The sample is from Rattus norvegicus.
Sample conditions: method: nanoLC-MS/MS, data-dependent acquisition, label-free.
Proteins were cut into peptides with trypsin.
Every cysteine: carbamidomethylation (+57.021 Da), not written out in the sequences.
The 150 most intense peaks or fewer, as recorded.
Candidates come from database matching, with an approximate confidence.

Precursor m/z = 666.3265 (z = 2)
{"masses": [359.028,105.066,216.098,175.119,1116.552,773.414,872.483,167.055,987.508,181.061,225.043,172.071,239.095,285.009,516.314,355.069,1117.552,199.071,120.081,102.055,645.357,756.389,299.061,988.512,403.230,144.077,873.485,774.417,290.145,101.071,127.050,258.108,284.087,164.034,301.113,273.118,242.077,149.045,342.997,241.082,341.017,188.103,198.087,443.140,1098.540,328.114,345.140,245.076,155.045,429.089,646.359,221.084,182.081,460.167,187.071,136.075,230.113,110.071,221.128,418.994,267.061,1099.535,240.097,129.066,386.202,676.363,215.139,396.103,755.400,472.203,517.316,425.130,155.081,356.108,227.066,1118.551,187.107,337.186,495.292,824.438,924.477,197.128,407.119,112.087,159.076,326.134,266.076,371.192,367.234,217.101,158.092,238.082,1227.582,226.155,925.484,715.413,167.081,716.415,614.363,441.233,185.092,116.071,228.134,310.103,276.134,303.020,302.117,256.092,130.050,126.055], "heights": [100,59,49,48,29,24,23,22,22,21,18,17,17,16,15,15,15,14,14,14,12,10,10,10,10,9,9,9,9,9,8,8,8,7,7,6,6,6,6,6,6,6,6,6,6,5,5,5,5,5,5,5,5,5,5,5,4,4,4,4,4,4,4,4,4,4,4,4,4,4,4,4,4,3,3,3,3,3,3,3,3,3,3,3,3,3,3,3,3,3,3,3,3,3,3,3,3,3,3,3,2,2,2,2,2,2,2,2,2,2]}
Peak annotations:
175.119,y(1) +R
290.145,y(2) +D
403.230,y(3) +L
516.314,y(4) +L
645.357,y(5) +E
773.414,y(6) +Q
872.483,y(7) +V
987.508,y(8) +D
1116.552,y(9) +E
216.098,b(2) +SQ
345.140,b(3) +E
460.167,b(4) +D
158.092,y(1)-NH3
273.118,y(2)-NH3
386.202,y(3)-NH3
755.400,y(6)-H2O
756.389,y(6)-NH3
1098.540,y(9)-H2O
1227.582,y(10)-NH3
198.087,b(2)-H2O
199.071,b(2)-NH3
328.114,b(3)-NH3
443.140,b(4)-NH3
188.103,a(2)
371.192,internal QEL
472.203,internal QEDV
101.071,immonium Q
102.055,immonium E
112.087,immonium R-NH3
217.101,b(2)+i
517.316,y(4)+i
646.359,y(5)+i
774.417,y(6)+i
873.485,y(7)+i
988.512,y(8)+i
1099.535,y(9)-H2O+i
1117.552,y(9)+i
1118.551,y(9)+2i
Candidates, best first:
  SQEDVQELLDR, very strong
Formula: C54H90N16O23 | Bond coverage: 9 of 10 | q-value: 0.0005 | Peptide ends: one end was not made by the enzyme | Residues the ladder does not order: S1-Q2